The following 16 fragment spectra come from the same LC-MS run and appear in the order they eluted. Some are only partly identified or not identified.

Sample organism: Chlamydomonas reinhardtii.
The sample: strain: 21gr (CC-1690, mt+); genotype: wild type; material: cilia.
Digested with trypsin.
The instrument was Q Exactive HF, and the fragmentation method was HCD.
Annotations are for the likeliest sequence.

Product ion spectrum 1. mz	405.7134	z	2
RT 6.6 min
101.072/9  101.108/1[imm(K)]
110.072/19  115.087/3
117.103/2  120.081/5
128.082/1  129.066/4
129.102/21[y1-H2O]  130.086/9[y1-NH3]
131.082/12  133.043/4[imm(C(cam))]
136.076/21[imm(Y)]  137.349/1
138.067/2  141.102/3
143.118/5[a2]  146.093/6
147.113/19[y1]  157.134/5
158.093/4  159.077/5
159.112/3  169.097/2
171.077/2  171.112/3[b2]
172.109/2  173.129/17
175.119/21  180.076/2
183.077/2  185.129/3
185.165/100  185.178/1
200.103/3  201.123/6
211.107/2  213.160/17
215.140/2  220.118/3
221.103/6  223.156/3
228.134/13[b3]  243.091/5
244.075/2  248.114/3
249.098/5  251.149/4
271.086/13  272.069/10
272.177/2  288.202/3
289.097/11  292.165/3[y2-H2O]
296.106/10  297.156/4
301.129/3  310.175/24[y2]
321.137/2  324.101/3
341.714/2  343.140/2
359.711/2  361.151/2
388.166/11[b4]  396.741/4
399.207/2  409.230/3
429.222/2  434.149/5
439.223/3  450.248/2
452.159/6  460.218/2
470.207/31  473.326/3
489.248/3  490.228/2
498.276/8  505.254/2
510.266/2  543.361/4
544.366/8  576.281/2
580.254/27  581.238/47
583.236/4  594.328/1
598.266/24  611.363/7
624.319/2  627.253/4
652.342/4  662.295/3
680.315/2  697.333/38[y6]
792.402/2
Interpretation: LGGC(cam)LYK
Probability correct: 85%
Modifications: carbamidomethylation on C4 | Source protein: Uncharacterized protein (CHLRE_01g032950v5, A8HQQ2) | Protein's organism: Chlamydomonas reinhardtii

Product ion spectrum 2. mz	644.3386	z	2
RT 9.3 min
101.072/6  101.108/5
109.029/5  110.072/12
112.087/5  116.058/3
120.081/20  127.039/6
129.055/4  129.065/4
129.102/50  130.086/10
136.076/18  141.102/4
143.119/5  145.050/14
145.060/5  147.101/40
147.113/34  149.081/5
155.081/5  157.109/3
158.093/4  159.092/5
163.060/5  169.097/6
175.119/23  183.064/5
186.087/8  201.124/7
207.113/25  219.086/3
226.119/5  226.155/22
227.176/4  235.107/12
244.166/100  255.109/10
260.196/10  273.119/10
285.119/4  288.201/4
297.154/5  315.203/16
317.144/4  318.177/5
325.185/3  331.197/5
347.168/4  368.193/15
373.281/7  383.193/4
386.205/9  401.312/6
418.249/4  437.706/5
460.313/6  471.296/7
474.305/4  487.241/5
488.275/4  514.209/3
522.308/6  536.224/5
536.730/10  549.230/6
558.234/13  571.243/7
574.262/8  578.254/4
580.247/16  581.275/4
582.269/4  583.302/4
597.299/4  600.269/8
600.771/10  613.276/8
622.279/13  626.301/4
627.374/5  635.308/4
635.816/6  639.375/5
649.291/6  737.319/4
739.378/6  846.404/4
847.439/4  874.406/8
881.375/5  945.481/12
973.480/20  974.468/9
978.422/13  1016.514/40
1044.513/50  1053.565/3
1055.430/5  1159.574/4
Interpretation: no peptide assigned

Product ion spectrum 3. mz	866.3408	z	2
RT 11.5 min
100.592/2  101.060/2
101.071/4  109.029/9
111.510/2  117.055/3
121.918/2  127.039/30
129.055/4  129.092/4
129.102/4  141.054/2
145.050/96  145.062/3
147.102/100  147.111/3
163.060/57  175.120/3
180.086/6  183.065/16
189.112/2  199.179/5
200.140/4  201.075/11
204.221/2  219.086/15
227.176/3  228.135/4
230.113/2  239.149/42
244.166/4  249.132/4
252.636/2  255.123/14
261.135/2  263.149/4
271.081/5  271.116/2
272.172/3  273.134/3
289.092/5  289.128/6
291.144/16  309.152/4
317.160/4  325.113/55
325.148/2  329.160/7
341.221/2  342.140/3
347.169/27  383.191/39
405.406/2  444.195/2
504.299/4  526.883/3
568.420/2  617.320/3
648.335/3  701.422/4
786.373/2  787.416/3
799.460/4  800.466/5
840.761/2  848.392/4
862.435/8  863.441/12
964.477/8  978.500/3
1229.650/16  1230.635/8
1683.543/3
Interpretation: no peptide assigned

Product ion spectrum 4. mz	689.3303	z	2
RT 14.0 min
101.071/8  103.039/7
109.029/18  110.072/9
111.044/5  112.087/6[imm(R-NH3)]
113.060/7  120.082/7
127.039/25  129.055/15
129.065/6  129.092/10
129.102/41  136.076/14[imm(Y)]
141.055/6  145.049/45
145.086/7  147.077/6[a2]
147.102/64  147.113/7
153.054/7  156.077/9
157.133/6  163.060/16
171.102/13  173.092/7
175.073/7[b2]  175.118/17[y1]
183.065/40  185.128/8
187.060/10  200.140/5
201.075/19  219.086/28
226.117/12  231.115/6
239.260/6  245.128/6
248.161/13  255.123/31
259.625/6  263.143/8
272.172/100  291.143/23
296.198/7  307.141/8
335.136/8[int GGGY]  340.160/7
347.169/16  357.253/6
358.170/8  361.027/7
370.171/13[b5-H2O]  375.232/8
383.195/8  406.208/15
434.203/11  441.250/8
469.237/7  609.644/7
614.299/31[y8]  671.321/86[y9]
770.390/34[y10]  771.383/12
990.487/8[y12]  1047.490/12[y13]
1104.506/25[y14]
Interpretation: SSVGGGYVGPGGGGGGR
Probability correct: 98%
Modifications: none | Source protein: Cyclic nucleotide-binding domain-containing protein (CHLRE_12g540050v5, A0A2K3D6Y9) | Protein's organism: Chlamydomonas reinhardtii

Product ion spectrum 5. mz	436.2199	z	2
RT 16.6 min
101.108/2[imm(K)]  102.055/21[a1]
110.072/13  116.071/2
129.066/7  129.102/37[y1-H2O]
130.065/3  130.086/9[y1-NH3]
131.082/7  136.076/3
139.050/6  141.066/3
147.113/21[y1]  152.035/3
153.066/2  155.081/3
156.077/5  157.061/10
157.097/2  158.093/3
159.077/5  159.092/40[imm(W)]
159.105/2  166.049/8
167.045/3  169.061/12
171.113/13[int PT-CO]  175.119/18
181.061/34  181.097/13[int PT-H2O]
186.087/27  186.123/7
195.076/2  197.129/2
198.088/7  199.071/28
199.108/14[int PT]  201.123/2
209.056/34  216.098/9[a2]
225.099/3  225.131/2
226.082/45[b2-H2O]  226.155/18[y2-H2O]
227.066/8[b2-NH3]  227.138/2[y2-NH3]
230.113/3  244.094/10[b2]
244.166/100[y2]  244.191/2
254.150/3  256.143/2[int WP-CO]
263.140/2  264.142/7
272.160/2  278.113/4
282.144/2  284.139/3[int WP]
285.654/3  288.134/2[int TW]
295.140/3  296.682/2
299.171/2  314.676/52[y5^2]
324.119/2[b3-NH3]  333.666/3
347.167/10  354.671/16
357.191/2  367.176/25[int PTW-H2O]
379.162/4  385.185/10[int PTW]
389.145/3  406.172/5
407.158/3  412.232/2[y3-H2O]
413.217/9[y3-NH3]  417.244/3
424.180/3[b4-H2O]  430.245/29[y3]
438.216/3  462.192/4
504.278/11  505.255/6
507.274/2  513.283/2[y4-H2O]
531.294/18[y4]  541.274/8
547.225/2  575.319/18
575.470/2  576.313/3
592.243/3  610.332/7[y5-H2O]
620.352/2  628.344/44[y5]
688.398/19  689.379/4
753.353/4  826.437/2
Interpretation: ENPTWPK
Probability correct: 85%
Modifications: none | Source protein: Protein Flattop homolog (CFAP126, A8IVJ1) | Protein's organism: Chlamydomonas reinhardtii

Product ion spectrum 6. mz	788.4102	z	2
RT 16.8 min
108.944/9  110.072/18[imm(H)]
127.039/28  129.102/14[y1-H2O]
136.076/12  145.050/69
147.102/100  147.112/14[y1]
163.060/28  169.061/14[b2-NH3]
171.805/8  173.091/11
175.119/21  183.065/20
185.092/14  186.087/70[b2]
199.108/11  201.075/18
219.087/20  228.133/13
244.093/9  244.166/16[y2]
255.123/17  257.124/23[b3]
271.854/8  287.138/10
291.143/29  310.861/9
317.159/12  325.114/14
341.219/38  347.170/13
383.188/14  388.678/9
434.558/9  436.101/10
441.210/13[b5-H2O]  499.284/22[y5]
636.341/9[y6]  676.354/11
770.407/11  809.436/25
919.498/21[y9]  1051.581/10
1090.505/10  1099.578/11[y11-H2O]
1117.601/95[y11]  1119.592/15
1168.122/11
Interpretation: GQATTPTPSVHGPTPK
Probability correct: 98%
Modifications: none | Source protein: Rieske domain-containing protein (CHLRE_04g219450v5, A0A2K3DU59) | Protein's organism: Chlamydomonas reinhardtii

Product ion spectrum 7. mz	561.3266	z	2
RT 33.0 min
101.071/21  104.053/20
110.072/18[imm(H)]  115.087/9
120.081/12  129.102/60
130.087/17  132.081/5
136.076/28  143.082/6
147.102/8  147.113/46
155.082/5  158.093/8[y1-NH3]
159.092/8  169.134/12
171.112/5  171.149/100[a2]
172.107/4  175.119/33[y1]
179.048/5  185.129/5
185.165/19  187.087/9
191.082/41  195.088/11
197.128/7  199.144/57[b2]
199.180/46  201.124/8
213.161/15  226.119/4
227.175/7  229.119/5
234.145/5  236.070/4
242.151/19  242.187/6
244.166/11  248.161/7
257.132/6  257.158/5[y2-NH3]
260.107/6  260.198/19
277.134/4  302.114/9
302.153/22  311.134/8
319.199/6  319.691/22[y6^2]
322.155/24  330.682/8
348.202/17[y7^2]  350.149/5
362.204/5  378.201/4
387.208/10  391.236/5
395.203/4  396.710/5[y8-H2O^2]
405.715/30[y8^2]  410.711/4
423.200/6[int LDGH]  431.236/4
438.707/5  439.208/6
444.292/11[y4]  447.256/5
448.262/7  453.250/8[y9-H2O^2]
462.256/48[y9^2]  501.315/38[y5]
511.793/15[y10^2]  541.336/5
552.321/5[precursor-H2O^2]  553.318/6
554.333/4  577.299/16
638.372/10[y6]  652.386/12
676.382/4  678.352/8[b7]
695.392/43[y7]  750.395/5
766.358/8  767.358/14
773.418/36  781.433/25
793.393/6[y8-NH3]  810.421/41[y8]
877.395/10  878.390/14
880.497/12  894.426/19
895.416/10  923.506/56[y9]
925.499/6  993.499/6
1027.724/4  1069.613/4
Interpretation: VVLDGHGGLVR
Probability correct: 99%
Modifications: none | Source protein: EF-hand domain-containing protein (CHLRE_05g242200v5, A0A2K3DSF6) | Protein's organism: Chlamydomonas reinhardtii

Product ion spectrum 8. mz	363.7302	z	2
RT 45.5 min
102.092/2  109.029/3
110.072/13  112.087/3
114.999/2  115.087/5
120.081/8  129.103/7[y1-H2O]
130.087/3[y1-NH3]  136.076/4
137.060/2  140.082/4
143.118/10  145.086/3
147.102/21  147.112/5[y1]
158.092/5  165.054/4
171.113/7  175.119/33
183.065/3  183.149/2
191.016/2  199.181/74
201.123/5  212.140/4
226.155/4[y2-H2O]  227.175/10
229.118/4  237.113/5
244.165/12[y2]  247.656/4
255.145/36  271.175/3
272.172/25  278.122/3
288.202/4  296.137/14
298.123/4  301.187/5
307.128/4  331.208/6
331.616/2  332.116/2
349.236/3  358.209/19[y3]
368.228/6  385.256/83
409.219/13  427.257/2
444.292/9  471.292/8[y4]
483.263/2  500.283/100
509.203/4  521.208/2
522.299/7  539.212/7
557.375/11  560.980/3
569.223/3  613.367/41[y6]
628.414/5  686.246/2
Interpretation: LAALNPK
Probability correct: 45%
Alternative assignments: LAAINPK (confidence 45%)

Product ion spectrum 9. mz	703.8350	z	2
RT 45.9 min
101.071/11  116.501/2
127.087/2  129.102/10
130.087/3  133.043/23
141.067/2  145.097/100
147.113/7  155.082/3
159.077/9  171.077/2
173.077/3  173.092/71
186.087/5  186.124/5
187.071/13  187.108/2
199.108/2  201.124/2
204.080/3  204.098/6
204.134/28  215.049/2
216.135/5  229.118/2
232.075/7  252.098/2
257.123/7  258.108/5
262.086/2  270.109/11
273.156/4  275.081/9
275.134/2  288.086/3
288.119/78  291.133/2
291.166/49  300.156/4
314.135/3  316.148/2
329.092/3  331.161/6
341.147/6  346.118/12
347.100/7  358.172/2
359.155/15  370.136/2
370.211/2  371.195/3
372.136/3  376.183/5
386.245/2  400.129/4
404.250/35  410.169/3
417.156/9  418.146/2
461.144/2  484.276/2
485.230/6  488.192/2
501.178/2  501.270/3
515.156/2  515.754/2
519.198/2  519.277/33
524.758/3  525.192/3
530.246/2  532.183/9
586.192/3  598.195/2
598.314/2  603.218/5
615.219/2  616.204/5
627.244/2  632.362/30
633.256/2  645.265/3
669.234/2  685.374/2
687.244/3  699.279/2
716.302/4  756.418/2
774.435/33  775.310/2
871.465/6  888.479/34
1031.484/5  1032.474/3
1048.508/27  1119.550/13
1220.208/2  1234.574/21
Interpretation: unassigned

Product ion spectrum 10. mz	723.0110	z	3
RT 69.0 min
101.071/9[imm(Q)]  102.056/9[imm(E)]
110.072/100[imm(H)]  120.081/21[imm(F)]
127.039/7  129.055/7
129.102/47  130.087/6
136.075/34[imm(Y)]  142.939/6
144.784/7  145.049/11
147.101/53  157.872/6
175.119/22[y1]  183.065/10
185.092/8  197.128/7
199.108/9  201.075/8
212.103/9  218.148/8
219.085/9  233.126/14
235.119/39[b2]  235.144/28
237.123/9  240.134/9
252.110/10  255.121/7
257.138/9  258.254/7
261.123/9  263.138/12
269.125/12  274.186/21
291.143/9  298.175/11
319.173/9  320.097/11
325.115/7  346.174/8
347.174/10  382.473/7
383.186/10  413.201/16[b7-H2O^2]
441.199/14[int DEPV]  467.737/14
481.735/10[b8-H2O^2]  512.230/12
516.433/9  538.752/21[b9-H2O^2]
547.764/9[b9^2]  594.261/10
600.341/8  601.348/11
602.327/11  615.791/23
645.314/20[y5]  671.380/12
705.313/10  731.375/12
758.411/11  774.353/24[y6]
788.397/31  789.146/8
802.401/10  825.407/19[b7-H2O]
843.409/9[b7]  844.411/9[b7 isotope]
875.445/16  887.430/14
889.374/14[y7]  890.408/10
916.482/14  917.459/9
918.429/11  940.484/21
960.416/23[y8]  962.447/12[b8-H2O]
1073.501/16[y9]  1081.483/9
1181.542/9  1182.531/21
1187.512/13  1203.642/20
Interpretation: HPYVAQFHNLADEPVC(cam)NR
Probability correct: 90%
Modifications: carbamidomethylation on C16 | Source protein: Mitogen-activated protein kinase (CHLRE_13g607300v5, A0A2K3D1L5) | Protein's organism: Chlamydomonas reinhardtii

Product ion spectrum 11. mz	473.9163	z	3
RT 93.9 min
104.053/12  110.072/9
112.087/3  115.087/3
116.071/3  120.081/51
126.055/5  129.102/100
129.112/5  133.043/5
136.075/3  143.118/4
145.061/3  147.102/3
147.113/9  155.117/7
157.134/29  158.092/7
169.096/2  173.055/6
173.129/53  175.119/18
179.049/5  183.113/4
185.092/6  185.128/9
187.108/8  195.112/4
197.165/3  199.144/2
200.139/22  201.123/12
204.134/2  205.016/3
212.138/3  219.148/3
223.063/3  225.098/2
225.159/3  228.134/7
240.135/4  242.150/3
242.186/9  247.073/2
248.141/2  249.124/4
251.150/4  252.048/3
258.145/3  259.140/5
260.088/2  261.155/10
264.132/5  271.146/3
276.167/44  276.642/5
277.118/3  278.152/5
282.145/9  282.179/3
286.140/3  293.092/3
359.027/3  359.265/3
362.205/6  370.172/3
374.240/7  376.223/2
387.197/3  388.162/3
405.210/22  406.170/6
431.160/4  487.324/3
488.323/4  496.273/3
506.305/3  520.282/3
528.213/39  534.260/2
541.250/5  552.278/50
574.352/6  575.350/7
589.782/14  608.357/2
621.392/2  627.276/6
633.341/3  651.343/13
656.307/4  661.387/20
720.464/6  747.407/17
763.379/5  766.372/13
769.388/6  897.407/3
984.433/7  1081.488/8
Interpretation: none found

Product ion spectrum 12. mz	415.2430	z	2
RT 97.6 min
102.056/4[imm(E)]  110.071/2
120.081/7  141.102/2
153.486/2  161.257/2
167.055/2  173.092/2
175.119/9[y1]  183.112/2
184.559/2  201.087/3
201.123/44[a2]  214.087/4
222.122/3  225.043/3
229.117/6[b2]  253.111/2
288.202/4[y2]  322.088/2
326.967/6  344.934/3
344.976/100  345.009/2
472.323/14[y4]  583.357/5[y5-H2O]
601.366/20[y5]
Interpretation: DLEALLR
Probability correct: 75%

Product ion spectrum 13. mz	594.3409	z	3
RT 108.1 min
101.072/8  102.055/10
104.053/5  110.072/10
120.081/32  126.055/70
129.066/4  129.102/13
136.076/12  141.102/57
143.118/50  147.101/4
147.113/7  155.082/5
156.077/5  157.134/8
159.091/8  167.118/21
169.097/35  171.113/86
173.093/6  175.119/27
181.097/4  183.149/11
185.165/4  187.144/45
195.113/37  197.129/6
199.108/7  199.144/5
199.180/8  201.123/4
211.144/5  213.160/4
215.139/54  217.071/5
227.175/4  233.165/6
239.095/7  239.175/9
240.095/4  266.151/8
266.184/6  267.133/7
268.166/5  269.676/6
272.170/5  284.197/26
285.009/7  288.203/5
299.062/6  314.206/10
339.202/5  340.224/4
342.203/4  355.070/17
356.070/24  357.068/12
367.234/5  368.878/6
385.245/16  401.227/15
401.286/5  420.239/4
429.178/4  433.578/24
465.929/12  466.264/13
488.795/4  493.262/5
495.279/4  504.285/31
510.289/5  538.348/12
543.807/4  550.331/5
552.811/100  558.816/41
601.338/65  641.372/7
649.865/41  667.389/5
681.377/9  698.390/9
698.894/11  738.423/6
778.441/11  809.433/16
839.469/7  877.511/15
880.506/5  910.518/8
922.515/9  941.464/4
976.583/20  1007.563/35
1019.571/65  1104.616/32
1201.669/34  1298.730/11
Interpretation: unidentified

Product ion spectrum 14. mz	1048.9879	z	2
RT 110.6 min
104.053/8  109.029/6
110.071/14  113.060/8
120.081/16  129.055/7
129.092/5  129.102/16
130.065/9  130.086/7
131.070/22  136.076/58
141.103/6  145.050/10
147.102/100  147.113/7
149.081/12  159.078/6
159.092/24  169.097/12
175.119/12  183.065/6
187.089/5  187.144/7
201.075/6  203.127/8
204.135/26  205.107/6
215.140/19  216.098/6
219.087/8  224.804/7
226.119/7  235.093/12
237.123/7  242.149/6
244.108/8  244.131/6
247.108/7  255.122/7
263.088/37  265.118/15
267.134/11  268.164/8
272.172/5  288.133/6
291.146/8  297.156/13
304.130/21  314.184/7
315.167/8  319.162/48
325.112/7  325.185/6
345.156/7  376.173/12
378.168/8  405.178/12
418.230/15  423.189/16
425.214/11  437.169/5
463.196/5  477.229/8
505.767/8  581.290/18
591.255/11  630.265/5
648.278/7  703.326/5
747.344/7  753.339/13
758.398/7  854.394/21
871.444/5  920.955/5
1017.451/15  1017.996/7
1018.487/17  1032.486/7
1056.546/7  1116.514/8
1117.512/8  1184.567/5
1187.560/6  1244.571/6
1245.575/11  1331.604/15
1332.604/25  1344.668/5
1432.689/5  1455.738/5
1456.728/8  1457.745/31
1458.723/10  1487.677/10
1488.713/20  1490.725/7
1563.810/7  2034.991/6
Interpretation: unknown

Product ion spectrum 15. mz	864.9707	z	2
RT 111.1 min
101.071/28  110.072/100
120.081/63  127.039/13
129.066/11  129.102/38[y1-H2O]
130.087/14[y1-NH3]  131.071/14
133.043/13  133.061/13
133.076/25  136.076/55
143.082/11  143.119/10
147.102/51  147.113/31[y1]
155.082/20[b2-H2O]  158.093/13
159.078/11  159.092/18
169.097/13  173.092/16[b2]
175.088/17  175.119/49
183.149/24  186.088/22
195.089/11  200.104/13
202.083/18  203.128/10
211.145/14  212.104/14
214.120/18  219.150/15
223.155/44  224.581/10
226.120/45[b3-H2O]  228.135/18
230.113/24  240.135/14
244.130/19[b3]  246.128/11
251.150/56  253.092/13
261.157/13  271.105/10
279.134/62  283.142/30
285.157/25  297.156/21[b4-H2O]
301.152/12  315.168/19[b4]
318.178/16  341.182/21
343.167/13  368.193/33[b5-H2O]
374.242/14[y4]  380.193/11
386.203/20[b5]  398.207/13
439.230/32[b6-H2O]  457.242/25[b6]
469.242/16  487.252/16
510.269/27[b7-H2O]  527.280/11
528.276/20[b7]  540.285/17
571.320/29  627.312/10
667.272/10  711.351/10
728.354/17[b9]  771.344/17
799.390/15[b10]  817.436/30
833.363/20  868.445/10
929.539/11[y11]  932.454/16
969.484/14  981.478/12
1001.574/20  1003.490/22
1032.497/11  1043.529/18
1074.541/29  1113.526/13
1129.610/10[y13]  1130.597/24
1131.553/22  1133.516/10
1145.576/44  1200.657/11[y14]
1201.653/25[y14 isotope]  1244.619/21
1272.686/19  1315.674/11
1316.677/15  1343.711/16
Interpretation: ATAAAAAAEAATAAAAVGAVK with an M+1 precursor
Probability correct: 90%
Modifications: none

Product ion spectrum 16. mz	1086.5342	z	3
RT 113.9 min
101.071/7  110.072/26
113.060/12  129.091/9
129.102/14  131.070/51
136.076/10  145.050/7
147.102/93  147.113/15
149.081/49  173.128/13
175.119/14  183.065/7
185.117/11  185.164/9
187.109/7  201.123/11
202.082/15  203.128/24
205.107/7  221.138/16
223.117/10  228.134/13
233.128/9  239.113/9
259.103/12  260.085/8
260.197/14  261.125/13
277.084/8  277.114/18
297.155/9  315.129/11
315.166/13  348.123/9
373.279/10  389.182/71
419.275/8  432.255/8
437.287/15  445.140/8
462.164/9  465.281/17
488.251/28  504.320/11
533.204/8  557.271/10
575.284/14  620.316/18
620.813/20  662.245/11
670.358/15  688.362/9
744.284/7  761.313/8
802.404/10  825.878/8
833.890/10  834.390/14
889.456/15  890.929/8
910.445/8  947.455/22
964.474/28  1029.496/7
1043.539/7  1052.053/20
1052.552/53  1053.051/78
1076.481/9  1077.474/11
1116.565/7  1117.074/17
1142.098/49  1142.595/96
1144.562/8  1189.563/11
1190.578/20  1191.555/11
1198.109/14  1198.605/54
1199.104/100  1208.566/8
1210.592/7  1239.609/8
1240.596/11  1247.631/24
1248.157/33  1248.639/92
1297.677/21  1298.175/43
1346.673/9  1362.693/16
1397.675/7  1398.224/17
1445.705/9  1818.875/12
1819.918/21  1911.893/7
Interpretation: no confident match